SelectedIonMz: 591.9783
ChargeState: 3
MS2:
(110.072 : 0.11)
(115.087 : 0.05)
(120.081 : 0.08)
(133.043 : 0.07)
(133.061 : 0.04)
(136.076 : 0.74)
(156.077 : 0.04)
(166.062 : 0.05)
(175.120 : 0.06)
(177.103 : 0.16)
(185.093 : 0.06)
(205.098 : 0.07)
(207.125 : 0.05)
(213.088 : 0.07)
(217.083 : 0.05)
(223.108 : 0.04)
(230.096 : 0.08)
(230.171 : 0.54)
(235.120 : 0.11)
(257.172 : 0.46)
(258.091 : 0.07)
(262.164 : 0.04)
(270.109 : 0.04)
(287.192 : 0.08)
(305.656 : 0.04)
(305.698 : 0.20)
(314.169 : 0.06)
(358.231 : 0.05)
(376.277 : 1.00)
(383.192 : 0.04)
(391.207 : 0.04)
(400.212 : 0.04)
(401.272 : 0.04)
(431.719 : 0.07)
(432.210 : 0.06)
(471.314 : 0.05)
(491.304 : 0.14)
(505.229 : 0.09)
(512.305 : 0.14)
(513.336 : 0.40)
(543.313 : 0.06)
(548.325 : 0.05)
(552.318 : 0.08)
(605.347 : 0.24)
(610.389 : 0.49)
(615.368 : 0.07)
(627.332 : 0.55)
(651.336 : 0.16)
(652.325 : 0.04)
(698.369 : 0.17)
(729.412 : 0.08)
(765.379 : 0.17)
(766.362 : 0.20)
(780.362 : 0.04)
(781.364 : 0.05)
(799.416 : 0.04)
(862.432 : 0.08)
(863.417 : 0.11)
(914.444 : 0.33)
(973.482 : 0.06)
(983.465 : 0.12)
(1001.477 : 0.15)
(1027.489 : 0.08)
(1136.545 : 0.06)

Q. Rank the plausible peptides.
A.
  (+229.16)-GPQN(+0.98)ATDSYPHK(+229.16) 98%

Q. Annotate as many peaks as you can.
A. 376.277 is y1, 136.076 is immonium Y, 627.332 is b4, 230.171 is cleaved tag, 610.389 is y3, 257.172 is y2^2+, 513.336 is y2, 914.444 is b7, 305.698 is y3^2+, 698.369 is b5, 1001.477 is b8, 512.305 is b3, 983.465 is b8-H2O, 110.072 is immonium H, 235.120 is internal-PH, 287.192 is b1, 973.482 is a8, 217.083 is internal-TD, 207.125 is internal-PH-CO, 799.416 is b6

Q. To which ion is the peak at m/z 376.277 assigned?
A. m/z 376.277 represents y1, namely the last residue (K), charge 1+.

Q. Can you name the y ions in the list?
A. y1, y2 and y3.

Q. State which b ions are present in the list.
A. b1, b3, b4, b5, b6, b7 and b8.

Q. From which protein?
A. Pleiotropic regulator 1 (Plrg1, Q922V4), residues 69 to 80.